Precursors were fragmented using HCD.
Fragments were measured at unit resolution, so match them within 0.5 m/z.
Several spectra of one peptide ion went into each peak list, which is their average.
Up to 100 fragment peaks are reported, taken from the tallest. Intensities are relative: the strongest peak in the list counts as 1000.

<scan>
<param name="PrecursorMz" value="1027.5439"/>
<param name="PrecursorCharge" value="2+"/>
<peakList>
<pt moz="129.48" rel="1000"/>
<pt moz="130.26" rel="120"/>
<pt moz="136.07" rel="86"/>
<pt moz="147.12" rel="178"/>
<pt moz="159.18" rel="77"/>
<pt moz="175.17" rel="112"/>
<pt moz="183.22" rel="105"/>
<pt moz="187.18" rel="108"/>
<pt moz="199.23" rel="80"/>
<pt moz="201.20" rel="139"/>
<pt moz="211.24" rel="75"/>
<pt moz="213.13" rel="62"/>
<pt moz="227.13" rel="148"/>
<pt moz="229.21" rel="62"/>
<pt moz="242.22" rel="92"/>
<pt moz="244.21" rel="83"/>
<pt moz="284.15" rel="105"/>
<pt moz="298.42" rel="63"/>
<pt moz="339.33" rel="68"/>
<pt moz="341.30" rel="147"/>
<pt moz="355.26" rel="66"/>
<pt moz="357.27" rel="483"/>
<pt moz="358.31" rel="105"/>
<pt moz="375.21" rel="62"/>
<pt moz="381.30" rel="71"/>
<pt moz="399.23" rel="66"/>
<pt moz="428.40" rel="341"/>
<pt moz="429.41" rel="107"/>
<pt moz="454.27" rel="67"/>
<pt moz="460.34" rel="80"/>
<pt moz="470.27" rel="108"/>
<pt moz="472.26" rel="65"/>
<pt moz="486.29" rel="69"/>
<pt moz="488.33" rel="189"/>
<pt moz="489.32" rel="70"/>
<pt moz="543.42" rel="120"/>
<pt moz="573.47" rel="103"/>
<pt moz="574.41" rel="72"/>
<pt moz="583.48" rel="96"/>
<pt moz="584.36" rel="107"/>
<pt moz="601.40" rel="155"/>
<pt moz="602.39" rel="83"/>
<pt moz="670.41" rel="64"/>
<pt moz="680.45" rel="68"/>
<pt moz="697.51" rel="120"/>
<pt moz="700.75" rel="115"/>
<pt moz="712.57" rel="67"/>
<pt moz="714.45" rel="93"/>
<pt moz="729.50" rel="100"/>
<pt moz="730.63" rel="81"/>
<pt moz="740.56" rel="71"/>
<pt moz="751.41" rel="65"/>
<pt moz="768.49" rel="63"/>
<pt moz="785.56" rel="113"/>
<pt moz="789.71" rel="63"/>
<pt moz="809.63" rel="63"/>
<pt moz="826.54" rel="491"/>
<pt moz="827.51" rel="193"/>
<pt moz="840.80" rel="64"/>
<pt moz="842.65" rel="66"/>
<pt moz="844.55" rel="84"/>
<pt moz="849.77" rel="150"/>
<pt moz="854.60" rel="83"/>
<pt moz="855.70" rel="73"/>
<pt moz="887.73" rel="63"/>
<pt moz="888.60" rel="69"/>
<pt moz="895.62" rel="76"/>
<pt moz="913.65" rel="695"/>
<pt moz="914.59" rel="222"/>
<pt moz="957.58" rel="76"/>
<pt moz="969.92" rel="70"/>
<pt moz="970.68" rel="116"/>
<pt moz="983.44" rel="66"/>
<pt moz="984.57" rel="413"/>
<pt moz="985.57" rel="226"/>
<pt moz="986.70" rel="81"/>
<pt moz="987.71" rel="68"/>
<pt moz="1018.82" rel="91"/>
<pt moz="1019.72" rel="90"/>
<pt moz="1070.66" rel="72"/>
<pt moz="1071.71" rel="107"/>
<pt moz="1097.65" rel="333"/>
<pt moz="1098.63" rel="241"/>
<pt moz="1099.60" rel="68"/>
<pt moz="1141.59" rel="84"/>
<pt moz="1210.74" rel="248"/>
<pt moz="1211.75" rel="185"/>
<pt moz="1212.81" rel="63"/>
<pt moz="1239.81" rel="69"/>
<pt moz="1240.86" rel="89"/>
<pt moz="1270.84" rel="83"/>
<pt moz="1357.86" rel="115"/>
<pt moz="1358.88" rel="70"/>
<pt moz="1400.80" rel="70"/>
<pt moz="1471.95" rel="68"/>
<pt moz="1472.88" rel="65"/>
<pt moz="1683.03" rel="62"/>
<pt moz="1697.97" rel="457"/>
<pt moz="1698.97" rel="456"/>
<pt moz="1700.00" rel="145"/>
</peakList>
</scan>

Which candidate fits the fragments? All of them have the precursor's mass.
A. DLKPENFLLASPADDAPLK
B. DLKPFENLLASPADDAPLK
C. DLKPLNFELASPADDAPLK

Best fit: A

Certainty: secure, 99%
Annotated peaks:
913.65  y9
826.54  y8
357.27  b3 or y3
1697.97  y16
1698.97  y16 13C
984.57  y10
428.40  y4
1097.65  y11
1210.74  y12 or b11-H2O
1098.63  y11 13C
985.57  y10 13C
914.59  y9 13C
147.12  y1
849.77  y16^2 or b16^2
201.20  a2
697.51  b6
543.42  y5
1357.86  y13
429.41  y4 13C
729.50  y7
583.48  b5
242.22  y2-H2O
1018.82  parent-H2O^2
844.55  b7
1141.59  b10
895.62  y9-H2O
957.58  b8
211.24  b2-H2O
1070.66  b9
1358.88  y13 13C
680.45  b6-NH3
1471.95  y14
712.57  y7-NH3
454.27  b4
1472.88  y14 13C
670.41  y13-H2O^2
809.63  y8-NH3
229.21  b2